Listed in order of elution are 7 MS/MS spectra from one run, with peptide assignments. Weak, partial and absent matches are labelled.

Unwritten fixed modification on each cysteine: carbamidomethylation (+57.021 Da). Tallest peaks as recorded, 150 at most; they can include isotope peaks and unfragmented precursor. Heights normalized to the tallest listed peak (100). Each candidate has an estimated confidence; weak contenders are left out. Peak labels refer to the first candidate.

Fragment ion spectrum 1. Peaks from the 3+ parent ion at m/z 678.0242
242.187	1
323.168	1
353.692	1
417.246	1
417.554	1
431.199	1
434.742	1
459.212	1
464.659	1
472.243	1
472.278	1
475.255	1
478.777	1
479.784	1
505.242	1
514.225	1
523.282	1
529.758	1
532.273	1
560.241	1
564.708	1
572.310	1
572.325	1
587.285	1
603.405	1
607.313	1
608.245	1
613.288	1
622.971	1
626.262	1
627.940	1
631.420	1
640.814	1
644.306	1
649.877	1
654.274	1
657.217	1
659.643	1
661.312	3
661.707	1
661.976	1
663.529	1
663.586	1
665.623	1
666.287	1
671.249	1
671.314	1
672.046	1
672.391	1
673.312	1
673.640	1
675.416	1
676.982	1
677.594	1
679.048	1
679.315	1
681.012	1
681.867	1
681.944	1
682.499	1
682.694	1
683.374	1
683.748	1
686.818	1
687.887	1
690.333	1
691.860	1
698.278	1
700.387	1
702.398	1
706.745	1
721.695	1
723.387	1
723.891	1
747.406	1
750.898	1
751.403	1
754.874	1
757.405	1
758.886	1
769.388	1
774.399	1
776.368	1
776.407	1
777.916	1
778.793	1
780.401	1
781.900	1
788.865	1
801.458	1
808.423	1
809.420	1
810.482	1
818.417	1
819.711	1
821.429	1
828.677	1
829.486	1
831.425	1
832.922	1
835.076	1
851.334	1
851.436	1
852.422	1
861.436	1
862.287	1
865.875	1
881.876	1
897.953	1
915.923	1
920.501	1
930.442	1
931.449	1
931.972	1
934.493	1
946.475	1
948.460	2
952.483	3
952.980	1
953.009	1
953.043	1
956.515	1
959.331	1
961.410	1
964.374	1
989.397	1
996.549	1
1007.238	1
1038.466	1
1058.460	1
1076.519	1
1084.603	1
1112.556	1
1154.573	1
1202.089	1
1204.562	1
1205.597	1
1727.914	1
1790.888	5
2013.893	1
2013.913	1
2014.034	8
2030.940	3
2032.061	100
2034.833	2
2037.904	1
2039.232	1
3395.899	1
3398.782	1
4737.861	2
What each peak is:
m/z 2032.061: prec
m/z 1790.888: y16
m/z 952.483: y17++
m/z 661.312: y5
m/z 948.460: y8
m/z 723.387: y13++
m/z 861.436: y7
m/z 952.980: y17++ 13C
m/z 532.273: y4
m/z 700.387: b6
m/z 750.898: b14++
m/z 774.399: y6
m/z 1084.603: b10
m/z 529.758: y9-H2O++
m/z 672.391: a6
m/z 723.891: y13++ 13C
m/z 434.742: b8-NH3++
m/z 831.425: y15++
m/z 808.423: b15++
m/z 751.403: b14++ 13C
m/z 478.777: b9++
m/z 472.278: b4
m/z 1076.519: y9
m/z 930.442: y8-H2O
m/z 242.187: b2
m/z 810.482: b7-H2O
m/z 683.374: b6-NH3
m/z 931.449: y8-H2O 13C
m/z 417.246: y3
m/z 1204.562: y11
Candidates, best first:
1. KLETDLKGAQSSLEDLER: good
Mass error: +1.2 ppm | Precursor neutral mass: 2031.051 Da

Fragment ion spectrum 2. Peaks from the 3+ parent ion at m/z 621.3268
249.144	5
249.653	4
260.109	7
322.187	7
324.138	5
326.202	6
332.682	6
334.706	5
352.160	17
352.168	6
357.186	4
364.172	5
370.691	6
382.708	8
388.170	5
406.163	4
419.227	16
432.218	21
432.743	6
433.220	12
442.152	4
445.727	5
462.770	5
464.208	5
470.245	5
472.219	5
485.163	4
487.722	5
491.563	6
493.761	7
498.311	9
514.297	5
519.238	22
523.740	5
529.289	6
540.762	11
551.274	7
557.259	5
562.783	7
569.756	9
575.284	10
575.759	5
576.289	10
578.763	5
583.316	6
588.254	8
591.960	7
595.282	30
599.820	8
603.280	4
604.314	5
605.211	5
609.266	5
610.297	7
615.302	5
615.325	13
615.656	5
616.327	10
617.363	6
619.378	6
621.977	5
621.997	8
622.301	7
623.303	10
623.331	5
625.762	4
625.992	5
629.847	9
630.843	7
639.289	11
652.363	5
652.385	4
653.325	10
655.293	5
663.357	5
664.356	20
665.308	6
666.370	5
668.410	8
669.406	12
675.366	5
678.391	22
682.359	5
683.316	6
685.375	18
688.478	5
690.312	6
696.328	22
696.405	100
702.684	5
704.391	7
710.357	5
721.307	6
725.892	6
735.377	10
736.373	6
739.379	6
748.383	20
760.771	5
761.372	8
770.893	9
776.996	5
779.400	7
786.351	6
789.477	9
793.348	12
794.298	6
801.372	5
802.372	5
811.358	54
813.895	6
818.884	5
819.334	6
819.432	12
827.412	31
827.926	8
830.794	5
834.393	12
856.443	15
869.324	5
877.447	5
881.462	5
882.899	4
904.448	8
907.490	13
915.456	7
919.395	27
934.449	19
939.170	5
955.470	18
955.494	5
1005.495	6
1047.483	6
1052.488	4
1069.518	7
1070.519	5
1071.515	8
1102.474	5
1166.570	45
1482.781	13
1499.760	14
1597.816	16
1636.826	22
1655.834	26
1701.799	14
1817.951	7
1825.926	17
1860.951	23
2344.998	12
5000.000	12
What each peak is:
m/z 696.405: b6
m/z 1166.570: y9
m/z 827.412: y6
m/z 678.391: b6-H2O
m/z 664.356: y5
m/z 955.470: y7
m/z 615.325: prec-H2O+++
m/z 907.490: b8
m/z 575.284: y9-NH3++
m/z 498.311: b4
m/z 599.820: b10++
m/z 668.410: a6
m/z 1069.518: y8
m/z 332.682: y5++
m/z 794.298: int(PNQYMC)
m/z 1070.519: y8 13C
m/z 615.656: prec-H2O+++ 13C
m/z 249.653: b4++
m/z 1052.488: y8-NH3
Candidates, best first:
1. IIRDPTPNQYMCLIK: good
Mass error: -0.2 ppm | Precursor neutral mass: 1860.959 Da

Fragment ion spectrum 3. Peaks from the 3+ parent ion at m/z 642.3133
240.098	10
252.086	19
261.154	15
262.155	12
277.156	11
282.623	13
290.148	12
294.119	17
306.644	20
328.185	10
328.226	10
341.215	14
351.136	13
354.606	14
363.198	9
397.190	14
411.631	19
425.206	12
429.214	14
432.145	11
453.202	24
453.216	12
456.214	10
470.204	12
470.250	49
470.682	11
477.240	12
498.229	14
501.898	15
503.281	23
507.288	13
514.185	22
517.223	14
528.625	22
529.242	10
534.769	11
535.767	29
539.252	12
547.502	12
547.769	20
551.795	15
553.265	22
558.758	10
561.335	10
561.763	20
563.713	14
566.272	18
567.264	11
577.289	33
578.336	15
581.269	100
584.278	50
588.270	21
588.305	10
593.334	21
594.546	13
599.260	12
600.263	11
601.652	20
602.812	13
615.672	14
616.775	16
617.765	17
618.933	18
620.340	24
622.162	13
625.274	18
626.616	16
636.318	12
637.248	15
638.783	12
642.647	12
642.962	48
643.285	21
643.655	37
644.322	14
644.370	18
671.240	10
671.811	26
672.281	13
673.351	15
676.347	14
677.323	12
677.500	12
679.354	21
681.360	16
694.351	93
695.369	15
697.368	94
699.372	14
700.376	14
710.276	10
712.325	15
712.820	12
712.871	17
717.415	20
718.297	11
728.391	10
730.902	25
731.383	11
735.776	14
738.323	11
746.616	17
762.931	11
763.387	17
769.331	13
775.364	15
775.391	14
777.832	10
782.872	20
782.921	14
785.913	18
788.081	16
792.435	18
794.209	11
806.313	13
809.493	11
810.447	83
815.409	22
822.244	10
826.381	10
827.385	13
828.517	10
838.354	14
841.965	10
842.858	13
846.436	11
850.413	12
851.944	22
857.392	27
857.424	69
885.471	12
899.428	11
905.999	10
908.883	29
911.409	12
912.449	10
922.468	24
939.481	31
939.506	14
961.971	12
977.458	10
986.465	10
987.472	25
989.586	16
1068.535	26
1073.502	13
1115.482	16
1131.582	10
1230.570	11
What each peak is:
m/z 581.269: y4
m/z 697.368: b6
m/z 694.351: y5
m/z 810.447: b7
m/z 857.424: y6
m/z 584.278: b5
m/z 470.250: b8++
m/z 939.481: b8
m/z 1068.535: b9
m/z 922.468: b8-NH3
m/z 453.202: y3
m/z 679.354: b6-H2O
m/z 566.272: b5-H2O
m/z 792.435: b7-H2O
m/z 1115.482: y8
m/z 429.214: y6++
m/z 676.347: y5-H2O
m/z 282.623: y4-NH3++
m/z 827.385: y13-H2O++
m/z 290.148: y2
m/z 636.318: prec-H2O+++
m/z 677.323: y5-NH3
m/z 567.264: b5-NH3
m/z 534.769: b9++
m/z 986.465: y7
Candidates, best first:
1. RPENSLLEEYLQYDR: good
Mass error: -7.6 ppm | Precursor neutral mass: 1923.918 Da

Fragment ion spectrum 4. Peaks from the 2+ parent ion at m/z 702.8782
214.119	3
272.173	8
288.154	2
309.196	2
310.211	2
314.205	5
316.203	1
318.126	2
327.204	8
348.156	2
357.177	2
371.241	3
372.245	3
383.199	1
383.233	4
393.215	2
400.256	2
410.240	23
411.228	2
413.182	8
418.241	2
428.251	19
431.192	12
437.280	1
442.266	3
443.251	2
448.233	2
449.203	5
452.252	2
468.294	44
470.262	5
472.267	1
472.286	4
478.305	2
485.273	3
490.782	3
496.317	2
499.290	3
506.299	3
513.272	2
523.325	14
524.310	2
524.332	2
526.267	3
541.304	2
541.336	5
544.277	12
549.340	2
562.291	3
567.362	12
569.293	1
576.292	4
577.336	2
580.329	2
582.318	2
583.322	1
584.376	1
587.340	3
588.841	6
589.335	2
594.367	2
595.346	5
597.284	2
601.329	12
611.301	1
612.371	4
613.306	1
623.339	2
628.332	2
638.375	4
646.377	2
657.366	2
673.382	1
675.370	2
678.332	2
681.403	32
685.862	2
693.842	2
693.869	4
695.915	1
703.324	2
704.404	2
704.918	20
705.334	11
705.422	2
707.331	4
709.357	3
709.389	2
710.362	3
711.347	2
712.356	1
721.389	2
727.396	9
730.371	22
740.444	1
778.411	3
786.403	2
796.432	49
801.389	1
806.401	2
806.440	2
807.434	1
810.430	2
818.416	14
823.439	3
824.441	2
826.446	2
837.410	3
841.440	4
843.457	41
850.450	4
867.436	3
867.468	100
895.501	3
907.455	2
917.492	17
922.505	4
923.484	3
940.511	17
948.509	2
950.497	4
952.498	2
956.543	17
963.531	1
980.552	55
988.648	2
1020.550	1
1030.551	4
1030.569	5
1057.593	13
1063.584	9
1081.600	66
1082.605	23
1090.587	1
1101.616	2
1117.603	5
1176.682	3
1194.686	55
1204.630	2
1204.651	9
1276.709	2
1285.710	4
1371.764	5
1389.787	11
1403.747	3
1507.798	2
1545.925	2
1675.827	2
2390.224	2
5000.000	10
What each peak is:
m/z 917.492: y7
m/z 818.416: y6
m/z 705.334: y5
m/z 470.262: b5-H2O
m/z 1030.569: y8
m/z 1117.603: y9
m/z 693.869: prec-H2O++
m/z 576.292: y4
m/z 587.340: b6
m/z 1204.630: y10
m/z 448.233: y3
m/z 288.154: b3
m/z 357.177: b4-H2O
m/z 318.126: y2-NH3
m/z 801.389: y6-NH3
Candidates, best first:
1. SISSLVIEQICR: good
Mass error: -1.7 ppm | Precursor neutral mass: 1403.742 Da

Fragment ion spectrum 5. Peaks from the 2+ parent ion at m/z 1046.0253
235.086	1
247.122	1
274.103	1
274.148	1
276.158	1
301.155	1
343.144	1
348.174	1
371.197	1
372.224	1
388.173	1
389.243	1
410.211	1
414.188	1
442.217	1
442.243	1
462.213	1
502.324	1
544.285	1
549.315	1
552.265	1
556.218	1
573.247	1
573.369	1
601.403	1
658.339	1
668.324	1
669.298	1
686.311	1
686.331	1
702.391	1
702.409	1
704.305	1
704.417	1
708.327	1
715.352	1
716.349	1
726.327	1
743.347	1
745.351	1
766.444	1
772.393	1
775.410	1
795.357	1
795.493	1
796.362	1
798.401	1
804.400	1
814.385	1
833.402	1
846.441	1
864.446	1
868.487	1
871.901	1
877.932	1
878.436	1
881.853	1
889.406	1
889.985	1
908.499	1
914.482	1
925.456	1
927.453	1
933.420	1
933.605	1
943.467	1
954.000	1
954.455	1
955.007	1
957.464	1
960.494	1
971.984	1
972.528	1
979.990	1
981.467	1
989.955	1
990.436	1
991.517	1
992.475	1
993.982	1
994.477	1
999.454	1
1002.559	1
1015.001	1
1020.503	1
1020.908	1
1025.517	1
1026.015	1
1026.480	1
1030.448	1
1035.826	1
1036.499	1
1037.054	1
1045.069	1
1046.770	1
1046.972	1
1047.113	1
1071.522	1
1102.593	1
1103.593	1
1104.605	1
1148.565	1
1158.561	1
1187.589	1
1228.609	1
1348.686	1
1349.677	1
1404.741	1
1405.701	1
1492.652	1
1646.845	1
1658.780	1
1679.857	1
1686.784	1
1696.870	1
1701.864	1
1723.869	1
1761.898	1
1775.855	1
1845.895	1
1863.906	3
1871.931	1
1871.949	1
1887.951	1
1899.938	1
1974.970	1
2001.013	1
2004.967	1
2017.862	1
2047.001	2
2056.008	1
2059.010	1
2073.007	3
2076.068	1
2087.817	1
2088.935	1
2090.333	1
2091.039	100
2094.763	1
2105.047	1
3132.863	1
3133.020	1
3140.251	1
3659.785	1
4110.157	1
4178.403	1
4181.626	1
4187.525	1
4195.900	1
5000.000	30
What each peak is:
m/z 1863.906: y17
m/z 686.331: b6
m/z 573.247: b5
m/z 1405.701: y13
m/z 1020.503: y9
m/z 669.298: b6-NH3
m/z 1148.565: y10
m/z 925.456: b9-H2O
m/z 502.324: y4
m/z 726.327: b7-NH3
m/z 556.218: b5-NH3
m/z 743.347: b7
m/z 1646.845: y15
m/z 943.467: b9
m/z 1071.522: b10
m/z 1845.895: y17-H2O
m/z 668.324: b6-H2O
m/z 389.243: y3
m/z 276.158: y2
m/z 702.409: y6
m/z 573.369: y5
m/z 1348.686: y12
m/z 979.990: y18-H2O++
m/z 1158.561: b11
m/z 715.352: a7
Candidates, best first:
1. NLCGQLGSLQSACEALIEK: tentative
Precursor neutral mass: 2090.036 Da

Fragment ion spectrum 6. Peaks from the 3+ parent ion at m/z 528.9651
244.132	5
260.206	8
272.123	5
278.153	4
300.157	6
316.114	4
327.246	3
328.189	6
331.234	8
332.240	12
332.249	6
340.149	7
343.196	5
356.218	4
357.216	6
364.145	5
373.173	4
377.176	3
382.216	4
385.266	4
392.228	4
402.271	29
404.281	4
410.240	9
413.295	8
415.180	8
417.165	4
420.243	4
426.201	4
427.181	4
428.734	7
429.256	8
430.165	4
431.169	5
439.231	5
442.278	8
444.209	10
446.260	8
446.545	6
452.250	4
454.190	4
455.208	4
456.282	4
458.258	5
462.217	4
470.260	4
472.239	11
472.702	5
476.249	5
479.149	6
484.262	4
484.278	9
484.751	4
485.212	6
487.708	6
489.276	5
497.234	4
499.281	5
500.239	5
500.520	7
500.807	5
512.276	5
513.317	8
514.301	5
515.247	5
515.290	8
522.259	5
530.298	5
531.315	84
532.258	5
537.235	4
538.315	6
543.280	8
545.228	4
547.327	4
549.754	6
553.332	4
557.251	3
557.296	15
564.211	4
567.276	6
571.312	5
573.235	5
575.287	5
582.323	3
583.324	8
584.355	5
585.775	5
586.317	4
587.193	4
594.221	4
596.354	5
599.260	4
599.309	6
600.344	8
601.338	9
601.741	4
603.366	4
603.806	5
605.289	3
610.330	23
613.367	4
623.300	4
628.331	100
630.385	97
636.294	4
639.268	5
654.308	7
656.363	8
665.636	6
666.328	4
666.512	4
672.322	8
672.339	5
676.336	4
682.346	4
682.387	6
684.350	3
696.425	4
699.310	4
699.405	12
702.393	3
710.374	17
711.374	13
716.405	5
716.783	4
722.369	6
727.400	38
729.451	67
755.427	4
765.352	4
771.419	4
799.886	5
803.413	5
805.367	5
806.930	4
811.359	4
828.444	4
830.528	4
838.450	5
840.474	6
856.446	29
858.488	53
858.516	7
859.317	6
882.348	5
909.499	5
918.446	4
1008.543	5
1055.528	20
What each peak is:
m/z 628.331: b6
m/z 630.385: y6
m/z 531.315: y5
m/z 729.451: y7
m/z 858.488: y8
m/z 727.400: b7
m/z 402.271: y4
m/z 856.446: b8
m/z 710.374: b7-NH3
m/z 557.296: b5
m/z 711.374: b7-NH3 13C
m/z 699.405: a7
m/z 444.209: int(KDEA)
m/z 410.240: b4-H2O
m/z 415.180: int(DEAV)
m/z 331.234: y3
m/z 300.157: int(EAV)
m/z 840.474: y8-H2O
m/z 357.216: int(LKD)
m/z 328.189: int(VEV)
m/z 272.123: int(EAA)
m/z 828.444: a8
m/z 316.114: int(DEA)
m/z 373.173: int(KDE)
Candidates, best first:
1. ALKDEAVEVVEAAIK: firm
Mass error: -2.2 ppm | Precursor neutral mass: 1583.873 Da

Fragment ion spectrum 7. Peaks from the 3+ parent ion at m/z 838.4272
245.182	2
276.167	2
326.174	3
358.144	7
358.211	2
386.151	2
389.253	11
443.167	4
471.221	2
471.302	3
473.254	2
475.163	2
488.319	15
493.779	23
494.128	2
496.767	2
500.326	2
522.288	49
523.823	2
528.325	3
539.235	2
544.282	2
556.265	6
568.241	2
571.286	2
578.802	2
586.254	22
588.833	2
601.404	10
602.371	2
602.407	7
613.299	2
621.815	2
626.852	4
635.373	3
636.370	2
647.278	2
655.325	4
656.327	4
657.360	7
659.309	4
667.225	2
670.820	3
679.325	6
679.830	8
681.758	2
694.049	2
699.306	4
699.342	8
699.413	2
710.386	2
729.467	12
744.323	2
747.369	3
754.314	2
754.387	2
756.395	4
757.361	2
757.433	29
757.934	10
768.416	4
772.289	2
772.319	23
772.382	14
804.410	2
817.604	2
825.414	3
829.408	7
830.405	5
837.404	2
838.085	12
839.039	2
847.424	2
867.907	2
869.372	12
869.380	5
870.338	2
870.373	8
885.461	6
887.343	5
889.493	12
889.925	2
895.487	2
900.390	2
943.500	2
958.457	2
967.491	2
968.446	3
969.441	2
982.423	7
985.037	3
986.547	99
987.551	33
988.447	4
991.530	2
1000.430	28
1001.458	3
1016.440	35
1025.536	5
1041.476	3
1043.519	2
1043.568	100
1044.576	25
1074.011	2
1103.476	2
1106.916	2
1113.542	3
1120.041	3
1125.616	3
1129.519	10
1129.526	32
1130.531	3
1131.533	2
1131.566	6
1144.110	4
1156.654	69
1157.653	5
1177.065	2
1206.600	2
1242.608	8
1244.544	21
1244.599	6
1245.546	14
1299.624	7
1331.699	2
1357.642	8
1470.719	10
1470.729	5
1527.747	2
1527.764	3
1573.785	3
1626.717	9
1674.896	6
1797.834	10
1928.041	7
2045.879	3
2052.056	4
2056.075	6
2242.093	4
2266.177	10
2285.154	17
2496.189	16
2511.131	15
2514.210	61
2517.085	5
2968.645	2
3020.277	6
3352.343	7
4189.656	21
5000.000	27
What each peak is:
m/z 1043.568: y9
m/z 986.547: y8
m/z 1156.654: y10
m/z 522.288: y9++
m/z 987.551: y8 13C
m/z 757.433: y13++
m/z 1000.430: b9
m/z 1044.576: y9 13C
m/z 493.779: y8++
m/z 586.254: b5
m/z 1244.544: b11
m/z 2285.154: y20
m/z 488.319: y4
m/z 1245.546: b11 13C
m/z 729.467: y6
m/z 889.493: y7
m/z 389.253: y3
m/z 601.404: y5
m/z 1470.719: b13
m/z 757.934: y13++ 13C
m/z 699.342: b6
m/z 1357.642: b12
m/z 1928.041: y17
m/z 358.144: int(PME)
m/z 602.407: y5 13C
m/z 982.423: b9-H2O
m/z 1157.653: y10 13C
m/z 626.852: y11-NH3++
m/z 635.373: y11++
m/z 326.174: b3
m/z 1527.764: b14
m/z 276.167: y2
m/z 568.241: b5-H2O
m/z 386.151: int(PCQ)
m/z 358.211: int(PFL)
Candidates, best first:
1. DLPMEIDGEPFLLGPCQIVITR: firm
Mass error: -4.3 ppm | Precursor neutral mass: 2512.260 Da

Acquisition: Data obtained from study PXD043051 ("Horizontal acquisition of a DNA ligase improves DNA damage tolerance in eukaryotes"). The sample was obtained from Adineta vaga. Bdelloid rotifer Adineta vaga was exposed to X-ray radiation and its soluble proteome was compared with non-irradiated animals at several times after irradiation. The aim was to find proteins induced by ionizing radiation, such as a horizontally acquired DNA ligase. Experimental condition: material: whole animal soluble protein extract. Digestion was done with trypsin. Data were collected on timsTOF Pro.